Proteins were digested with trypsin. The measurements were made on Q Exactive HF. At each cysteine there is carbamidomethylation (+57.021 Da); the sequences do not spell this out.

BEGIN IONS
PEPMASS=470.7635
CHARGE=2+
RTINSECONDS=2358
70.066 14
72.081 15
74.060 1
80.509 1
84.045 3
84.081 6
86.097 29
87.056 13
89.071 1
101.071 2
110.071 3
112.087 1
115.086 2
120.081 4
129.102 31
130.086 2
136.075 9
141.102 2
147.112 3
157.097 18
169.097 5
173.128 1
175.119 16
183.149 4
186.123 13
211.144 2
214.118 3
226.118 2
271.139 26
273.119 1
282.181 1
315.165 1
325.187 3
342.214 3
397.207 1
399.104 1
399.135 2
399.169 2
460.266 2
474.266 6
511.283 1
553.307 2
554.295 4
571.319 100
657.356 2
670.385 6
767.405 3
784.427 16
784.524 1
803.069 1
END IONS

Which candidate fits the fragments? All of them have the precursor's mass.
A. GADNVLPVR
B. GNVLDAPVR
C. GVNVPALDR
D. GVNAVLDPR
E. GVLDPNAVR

(C)
Tally of matched b and y ions: 1 for A, 3 for B, 7 for C, 5 for D and 3 for E.

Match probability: 99%
Marked peaks: imm. P at 70.066 | imm. V at 72.081 | imm. L/I at 86.097 | imm. N at 87.056 | imm. R-17 at 112.087 | a2 at 129.102 | internal-PA-28 at 141.102 | b2 at 157.097 | internal-PA at 169.097 | y1 at 175.119 | internal-VN-28 at 186.123 | internal-VN at 214.118 | b3 at 271.139 | y2-17 at 273.119 | internal-PAL at 282.181 | internal-PALD at 397.207 | y4 at 474.266 | y5-18 at 553.307 | y5-17 at 554.295 | y5 at 571.319 | y6 at 670.385 | y7-17 at 767.405 | y7 at 784.427